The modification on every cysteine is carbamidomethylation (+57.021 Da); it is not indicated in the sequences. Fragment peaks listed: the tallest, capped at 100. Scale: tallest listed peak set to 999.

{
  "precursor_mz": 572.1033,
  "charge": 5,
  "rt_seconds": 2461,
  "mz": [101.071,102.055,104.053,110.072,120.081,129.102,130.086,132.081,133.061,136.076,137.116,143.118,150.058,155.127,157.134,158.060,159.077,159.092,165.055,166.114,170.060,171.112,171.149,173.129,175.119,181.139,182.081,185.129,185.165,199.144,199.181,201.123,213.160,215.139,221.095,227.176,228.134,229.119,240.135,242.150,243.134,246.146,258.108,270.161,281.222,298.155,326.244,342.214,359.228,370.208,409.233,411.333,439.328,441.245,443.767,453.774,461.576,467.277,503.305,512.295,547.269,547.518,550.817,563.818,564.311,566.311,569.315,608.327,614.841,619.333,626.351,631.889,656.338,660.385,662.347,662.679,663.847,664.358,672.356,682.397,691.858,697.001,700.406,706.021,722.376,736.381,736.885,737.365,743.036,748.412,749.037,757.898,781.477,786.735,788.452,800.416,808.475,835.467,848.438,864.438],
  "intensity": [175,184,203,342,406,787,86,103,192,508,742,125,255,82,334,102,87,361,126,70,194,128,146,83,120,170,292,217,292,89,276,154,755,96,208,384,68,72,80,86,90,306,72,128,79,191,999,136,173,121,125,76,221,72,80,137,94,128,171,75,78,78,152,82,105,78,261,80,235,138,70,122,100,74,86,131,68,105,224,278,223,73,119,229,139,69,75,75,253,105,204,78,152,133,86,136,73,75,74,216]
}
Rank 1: WKALIEMEKQQQDQVDRNIKEAR (prob. 0.99)
Mods: none | Elemental formula: C122H202N38O39S | Calculated monoisotopic mass: 2855.4712 Da | Mass error: +3.1 ppm | Cleavages seen: 13 of 22 | Source protein: Non-POU domain-containing octamer-binding protein (NONO, Q15233) | Neutral mass: 2855.480 Da | Order taken from the database: W1-L4, V15-D16, R17-A22
Fragment matches: imm(Q) at 101.071, imm(E) at 102.055, imm(M) at 104.053, imm(W) at 159.092, y1 at 175.119, b2-NH3 at 298.155, y7++ at 443.767, y9++ at 550.817, y10++ at 614.841, y15+++ at 619.333, y16+++ at 662.347, y16+++ M+1 at 662.679, y11-NH3++ at 663.847, y11++ at 672.356, y17+++ at 706.021, y12++ at 736.381, y12++ M+1 at 736.885, y18+++ at 749.037, y19+++ at 786.735, y13++ at 800.416, y14++ at 864.438

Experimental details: In terms of species, the sample is from Homo sapiens. Conditions of this sample: strain: MCF-7; material: cell lysate; method: SILAC, Q Exactive; silac pair: MCF-7 vs MCF-7 control. The protein sample was treated with trypsin for digestion. Peptide fragmentation: HCD.